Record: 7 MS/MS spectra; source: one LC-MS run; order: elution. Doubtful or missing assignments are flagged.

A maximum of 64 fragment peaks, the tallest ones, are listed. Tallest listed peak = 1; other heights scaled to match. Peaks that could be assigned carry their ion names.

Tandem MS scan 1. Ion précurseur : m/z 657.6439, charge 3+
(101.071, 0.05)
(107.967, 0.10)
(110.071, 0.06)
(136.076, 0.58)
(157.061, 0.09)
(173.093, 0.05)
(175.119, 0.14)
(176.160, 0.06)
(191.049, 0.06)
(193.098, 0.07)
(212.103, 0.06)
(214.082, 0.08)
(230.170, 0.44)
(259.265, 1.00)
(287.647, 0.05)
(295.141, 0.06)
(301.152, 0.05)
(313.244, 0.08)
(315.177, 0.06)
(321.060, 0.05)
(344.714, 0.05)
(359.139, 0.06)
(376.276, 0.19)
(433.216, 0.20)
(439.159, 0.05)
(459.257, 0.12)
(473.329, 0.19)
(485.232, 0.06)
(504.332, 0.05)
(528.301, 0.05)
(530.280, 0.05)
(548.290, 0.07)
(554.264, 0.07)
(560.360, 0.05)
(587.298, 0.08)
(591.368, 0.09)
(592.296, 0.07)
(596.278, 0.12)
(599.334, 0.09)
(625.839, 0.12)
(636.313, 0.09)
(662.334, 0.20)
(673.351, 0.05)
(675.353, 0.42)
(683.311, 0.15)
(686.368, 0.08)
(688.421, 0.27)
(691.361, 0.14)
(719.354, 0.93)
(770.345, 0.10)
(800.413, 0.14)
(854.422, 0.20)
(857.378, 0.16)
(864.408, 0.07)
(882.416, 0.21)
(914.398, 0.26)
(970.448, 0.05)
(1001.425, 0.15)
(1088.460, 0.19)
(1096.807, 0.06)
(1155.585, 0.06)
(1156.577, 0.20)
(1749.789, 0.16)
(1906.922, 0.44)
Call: none found

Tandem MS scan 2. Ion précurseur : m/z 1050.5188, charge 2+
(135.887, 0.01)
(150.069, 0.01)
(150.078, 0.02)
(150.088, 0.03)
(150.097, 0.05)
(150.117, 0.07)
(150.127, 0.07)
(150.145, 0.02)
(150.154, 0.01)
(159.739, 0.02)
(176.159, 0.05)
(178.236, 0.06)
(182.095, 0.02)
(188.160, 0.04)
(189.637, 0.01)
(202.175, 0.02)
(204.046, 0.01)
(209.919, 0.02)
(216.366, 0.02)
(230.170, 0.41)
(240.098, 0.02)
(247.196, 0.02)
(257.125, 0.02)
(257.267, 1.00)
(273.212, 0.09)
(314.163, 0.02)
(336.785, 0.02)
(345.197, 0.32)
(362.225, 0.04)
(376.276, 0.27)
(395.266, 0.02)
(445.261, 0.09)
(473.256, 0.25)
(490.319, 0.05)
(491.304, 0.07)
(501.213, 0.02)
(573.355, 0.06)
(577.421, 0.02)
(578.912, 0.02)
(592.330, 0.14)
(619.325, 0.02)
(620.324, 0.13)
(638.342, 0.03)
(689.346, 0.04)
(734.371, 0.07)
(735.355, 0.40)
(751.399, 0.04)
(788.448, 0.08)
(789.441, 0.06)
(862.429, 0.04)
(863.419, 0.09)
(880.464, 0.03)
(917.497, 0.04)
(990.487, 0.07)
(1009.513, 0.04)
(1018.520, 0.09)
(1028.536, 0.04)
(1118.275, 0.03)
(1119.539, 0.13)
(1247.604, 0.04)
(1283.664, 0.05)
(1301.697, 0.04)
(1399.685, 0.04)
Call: unidentified

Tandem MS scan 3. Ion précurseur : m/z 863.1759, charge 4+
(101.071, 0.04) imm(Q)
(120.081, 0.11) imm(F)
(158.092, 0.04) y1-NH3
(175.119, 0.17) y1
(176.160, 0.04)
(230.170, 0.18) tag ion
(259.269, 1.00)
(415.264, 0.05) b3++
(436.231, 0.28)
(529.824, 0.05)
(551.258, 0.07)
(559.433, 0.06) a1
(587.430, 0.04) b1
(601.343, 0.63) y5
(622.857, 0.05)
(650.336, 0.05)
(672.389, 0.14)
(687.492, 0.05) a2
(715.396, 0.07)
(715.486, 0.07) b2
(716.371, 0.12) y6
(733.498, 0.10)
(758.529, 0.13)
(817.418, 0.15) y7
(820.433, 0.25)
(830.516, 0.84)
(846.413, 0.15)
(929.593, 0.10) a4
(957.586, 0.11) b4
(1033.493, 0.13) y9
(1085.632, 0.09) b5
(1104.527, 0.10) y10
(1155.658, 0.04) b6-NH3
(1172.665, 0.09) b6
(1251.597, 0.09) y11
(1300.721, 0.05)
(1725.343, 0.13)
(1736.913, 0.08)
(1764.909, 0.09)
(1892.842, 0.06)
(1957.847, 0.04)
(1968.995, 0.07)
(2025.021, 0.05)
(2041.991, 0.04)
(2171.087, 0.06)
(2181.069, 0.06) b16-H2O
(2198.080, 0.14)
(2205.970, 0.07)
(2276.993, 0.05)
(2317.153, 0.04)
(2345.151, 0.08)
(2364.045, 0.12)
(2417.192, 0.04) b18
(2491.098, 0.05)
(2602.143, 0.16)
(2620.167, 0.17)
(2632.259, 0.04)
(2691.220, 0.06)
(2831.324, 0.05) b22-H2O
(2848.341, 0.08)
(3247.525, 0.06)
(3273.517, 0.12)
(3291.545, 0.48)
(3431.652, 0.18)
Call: (tmt)-K(tmt)QNQQSAAGQGQFGT(ph)EFASETDAQQVR
Confidence: 0.55
Could also be: (tmt)-K(tmt)QNQQS(ph)AAGQGQFGTEFASETDAQQVR (0.35)
The doubt is over which residue is modified.

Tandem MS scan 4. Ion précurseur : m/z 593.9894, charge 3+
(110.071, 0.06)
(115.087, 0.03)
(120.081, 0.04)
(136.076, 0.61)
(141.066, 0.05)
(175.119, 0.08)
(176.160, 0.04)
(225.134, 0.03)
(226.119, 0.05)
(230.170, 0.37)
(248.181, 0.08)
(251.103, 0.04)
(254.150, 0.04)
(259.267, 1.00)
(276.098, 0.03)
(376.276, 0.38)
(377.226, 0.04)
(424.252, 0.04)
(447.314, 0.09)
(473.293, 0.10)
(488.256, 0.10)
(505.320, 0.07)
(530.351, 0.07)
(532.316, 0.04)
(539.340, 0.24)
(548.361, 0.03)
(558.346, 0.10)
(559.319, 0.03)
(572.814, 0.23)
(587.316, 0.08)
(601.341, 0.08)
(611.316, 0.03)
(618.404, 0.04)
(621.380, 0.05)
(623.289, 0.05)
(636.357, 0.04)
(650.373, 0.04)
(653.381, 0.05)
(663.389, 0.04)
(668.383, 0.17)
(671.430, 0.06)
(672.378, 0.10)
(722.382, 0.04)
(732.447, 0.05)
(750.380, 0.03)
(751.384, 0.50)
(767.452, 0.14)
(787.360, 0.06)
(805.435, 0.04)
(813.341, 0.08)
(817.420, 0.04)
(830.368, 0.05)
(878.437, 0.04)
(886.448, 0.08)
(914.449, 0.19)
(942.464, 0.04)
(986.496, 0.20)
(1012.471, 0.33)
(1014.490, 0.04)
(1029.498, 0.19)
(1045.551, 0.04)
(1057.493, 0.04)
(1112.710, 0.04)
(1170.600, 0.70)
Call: not identified

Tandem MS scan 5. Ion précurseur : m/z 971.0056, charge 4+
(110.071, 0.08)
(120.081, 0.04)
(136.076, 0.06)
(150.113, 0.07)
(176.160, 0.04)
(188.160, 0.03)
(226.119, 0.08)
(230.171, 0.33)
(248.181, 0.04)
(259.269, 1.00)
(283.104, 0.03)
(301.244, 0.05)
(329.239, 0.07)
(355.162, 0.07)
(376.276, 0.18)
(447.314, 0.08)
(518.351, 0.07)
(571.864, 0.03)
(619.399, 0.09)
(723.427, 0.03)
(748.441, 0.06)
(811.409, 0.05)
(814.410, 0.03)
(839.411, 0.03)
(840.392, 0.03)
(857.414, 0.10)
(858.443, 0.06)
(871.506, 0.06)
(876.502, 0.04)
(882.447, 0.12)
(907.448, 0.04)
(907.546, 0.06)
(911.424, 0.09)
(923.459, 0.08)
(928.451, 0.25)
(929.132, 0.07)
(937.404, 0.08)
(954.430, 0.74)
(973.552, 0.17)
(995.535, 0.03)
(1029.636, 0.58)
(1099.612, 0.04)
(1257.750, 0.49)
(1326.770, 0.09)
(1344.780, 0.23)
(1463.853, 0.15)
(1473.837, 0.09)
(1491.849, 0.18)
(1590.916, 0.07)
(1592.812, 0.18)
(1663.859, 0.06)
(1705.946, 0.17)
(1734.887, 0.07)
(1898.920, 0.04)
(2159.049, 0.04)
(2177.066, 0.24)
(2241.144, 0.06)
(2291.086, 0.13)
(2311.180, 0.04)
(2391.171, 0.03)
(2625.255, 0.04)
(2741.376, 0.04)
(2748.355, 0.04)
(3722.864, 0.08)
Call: none found

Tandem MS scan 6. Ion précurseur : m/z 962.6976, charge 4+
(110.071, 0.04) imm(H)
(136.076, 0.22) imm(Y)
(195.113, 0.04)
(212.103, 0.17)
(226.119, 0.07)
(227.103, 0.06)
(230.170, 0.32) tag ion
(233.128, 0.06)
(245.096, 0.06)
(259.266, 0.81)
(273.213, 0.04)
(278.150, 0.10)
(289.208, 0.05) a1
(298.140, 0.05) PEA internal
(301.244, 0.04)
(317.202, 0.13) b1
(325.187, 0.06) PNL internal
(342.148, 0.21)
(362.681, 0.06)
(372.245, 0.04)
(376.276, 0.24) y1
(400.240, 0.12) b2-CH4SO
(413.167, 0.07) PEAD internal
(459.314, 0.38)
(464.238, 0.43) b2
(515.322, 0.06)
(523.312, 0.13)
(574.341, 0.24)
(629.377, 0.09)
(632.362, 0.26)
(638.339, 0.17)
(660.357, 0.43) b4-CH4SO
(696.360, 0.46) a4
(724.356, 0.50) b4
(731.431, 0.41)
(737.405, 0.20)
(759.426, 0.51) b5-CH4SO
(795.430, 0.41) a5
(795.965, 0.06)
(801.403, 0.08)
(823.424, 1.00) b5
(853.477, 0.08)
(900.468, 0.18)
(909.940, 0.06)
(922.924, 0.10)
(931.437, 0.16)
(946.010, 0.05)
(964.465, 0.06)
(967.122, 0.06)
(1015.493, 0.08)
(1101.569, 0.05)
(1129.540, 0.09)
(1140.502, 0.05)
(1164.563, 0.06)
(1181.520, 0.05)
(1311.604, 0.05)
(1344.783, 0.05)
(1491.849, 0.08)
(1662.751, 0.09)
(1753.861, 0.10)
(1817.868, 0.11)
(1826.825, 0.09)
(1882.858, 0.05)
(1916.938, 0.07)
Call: (tmt)-SM(ox)PYVPPMPNLQENVHPEADVNDYY(ph)DMK(tmt)
Confidence: 0.30
Could also be: (tmt)-SM(ox)PYVPPMPNLQENVHPEADVNDY(ph)YDMK(tmt) (0.25); something else (0.45)
The doubt is over which residue is modified.

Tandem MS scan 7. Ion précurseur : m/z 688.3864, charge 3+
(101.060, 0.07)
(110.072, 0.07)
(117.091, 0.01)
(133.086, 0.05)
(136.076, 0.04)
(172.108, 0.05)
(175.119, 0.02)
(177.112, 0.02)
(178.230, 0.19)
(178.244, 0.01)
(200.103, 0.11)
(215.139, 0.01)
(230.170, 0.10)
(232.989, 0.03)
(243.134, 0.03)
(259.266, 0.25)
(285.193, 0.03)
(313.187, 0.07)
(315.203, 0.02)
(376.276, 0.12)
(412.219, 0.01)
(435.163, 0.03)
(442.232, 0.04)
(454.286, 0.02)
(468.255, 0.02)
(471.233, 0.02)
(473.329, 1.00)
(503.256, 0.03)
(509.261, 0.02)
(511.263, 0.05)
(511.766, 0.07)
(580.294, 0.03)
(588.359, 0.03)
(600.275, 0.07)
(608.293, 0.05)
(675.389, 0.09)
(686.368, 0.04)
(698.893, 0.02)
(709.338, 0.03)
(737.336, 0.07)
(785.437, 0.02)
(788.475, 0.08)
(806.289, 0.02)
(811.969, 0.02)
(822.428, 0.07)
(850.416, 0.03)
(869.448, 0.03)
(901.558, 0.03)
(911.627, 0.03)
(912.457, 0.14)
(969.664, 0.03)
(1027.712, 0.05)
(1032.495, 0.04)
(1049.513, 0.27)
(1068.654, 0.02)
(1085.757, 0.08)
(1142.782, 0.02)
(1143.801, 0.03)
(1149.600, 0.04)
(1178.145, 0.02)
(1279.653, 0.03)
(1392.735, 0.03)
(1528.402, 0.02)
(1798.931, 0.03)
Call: no confident match

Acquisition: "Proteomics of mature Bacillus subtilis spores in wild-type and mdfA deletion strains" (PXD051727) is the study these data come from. Derived from Bacillus subtilis PY79. Experimental condition: strain: PY79; material: mature spores; extract: high pH reversed-phase peptide fraction; fraction: 2. The protease used was trypsin. The peptides were measured on Orbitrap Fusion.